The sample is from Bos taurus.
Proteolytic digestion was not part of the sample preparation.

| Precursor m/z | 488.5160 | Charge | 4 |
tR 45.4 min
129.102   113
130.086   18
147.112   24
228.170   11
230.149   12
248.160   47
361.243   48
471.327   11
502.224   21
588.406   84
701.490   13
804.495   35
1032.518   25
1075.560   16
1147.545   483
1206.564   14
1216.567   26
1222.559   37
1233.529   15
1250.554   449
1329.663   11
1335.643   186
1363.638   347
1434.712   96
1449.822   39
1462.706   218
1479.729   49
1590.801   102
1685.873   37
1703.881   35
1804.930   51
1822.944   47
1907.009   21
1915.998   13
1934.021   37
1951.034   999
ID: SEREFRGLGDCLVKITK - 99%
PTMs: none
Molecular formula: C84H143N25O26S
Share of listed intensity explained: 94%
Backbone bonds with an ion: 9 of 16
Neutral mass: 1950.035 Da
Fragment matches: 129.102 [y1-18], 130.086 [y1-17], 147.112 [y1], 228.170 [int(VK)], 230.149 [y2-18], 248.160 [y2], 361.243 [y3], 471.327 [y4-18], 502.224 [b4], 588.406 [y5], 701.490 [y6], 804.495 [y7], 1032.518 [b9], 1147.545 [b10], 1222.559 [a11], 1233.529 [b11-17], 1250.554 [b11], 1335.643 [a12], 1363.638 [b12], 1434.712 [a13], 1449.822 [y13], 1462.706 [b13], 1590.801 [b14], 1685.873 [b15-18], 1703.881 [b15], 1804.930 [b16], 1951.034 [precursor]